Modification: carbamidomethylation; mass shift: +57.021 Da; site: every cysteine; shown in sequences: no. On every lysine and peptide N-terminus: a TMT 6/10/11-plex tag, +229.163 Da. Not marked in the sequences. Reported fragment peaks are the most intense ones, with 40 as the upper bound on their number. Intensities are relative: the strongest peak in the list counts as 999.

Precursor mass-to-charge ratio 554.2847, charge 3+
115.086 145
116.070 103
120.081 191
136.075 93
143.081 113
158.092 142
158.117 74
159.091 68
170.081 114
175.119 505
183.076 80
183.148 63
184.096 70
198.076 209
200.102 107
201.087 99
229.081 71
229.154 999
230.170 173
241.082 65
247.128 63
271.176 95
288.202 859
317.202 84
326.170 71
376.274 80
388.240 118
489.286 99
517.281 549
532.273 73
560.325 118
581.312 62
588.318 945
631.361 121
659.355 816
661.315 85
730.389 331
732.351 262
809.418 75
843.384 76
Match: SAEAAAAQAEEDLR
Probability correct: 0.99
Other contenders: n/a
Mods: only the fixed ones
Monoisotopic mass: 1659.8267 Da
Explained intensity: 71%
Bonds covered: 11 of 13
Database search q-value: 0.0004
Protein: Torsin-4A (TOR4A, Q9NXH8)
Residues: 328-341
Organism: Homo sapiens
Labelled peaks: 115.086 int(AA-CO) | 143.081 int(AA) | 158.092 y1-NH3 | 175.119 y1 | 183.076 int(AE-H2O) | 200.102 int(AQ) | 201.087 int(AE) | 230.170 intact tag | 271.176 y2-NH3 | 288.202 y2 | 317.202 b1 | 388.240 b2 | 489.286 a3 | 517.281 b3 | 532.273 y4 | 560.325 a4 | 588.318 b4 | 631.361 a5 | 659.355 b5 | 661.315 y5 | 730.389 b6 | 732.351 y6 | 843.384 y7-NH3

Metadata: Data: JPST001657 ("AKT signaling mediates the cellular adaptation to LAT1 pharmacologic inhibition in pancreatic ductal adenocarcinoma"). The sample was prepared from Homo sapiens. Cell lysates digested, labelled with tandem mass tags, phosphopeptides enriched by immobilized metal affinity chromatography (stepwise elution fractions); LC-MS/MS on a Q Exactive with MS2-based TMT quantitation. Experimental condition: strain: MIA PaCa-2; material: cells. The proteins were cleaved with trypsin. Source instrument: Q Exactive.